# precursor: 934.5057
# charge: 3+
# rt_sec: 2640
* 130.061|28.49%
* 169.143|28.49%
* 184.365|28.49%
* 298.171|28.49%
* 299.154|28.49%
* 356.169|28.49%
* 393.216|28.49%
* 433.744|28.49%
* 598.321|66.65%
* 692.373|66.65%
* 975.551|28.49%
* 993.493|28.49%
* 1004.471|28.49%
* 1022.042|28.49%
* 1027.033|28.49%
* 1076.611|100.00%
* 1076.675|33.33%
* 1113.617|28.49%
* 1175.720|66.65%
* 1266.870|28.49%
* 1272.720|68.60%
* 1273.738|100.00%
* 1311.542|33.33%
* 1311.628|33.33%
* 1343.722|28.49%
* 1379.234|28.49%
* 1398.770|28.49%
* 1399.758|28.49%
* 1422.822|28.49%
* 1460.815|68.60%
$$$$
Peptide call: GTGKWTAINALDLGMPVTLIGEAVFAR
Assignment confidence: about even
Fragment assignments: 692.373 [y6]; 975.551 [y9]; 1076.611 [y10]; 1113.617 [b11]; 1272.720 [y12]; 1460.815 [y14]

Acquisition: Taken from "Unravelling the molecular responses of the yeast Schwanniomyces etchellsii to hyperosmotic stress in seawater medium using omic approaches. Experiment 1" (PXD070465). For digestion, trypsin was used. The spectra were recorded on TripleTOF 6600+.